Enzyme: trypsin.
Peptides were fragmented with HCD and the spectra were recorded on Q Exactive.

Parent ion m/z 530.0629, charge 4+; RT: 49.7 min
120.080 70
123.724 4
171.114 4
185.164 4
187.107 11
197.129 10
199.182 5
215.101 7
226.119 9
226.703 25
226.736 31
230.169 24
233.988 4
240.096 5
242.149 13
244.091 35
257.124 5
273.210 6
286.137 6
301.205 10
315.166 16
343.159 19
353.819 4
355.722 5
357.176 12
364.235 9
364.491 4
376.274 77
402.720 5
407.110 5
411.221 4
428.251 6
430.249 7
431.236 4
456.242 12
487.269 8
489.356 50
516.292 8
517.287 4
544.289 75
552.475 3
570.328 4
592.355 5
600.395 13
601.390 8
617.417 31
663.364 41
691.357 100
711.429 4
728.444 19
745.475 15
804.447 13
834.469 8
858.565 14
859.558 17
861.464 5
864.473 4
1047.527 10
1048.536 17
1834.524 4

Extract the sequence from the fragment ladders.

Precursor m/z 530.0629 at 4+ works out to 2116.222 Da neutral mass.

Start at 19.018 (water plus a proton) and follow the y series from the C-terminus:
y1 376.274: +357.256 = K(+229.16)
y2 489.356: +113.082 = L/I
y3 617.417: +128.061 = Q
y4 745.475: +128.058 = Q
y5 858.565: +113.090 = L/I
What remains between the final y ion and the whole peptide (MH+)? 1258.66 = unidentified residues

Here is the b series, read from the N-terminus and starting from a proton (1.007):
b1 301.205: +300.198 = A with the terminal +229.16
b2 430.249: +129.044 = E
b3 487.269: +57.020 = G
b4 544.289: +57.020 = G
b5 691.357: +147.068 = F
b6 804.447: +113.090 = L/I
b7 861.464: +57.017 = G
b? 1047.527: +186.063 = possibly W, or A + D, or E + G

From b 1047.527, y 858.565 and the neutral mass: 212.15 = possibly L/I + V

These steps get as far as (tmt)-AEGGFLG(186.063 Da)(212.15 Da)LQQLK(tmt), leaving the gaps open. Each L may be isoleucine.

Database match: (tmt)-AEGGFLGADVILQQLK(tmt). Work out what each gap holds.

AD accounts for the 186.063 gap (calc. 186.064).
VI accounts for the 212.15 gap (calc. 212.152).
Calculated mass 2116.230 Da; observed 2116.222 Da.

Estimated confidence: firm, 99%
Fragment annotation: immonium F = 120.080, internal LG = 171.114, internal DV-CO = 187.107, internal DV = 215.101, cleaved tag = 230.169, internal LQ = 242.149, internal EGG = 244.091, internal QQ = 257.124, a1 = 273.210, internal ADV = 286.137, b1 = 301.205, internal GADV = 343.159, internal LGAD = 357.176, y1 = 376.274, b2 = 430.249, b3 = 487.269, y2 = 489.356, a4 = 516.292, a4 iso1 = 517.287, b4 = 544.289, y3-NH3 = 600.395, y3-NH3 iso1 = 601.390, y3 = 617.417, a5 = 663.364, b5 = 691.357, y4-NH3 = 728.444, y4 = 745.475, b6 = 804.447, y5 = 858.565, b7 = 861.464, b9 = 1047.527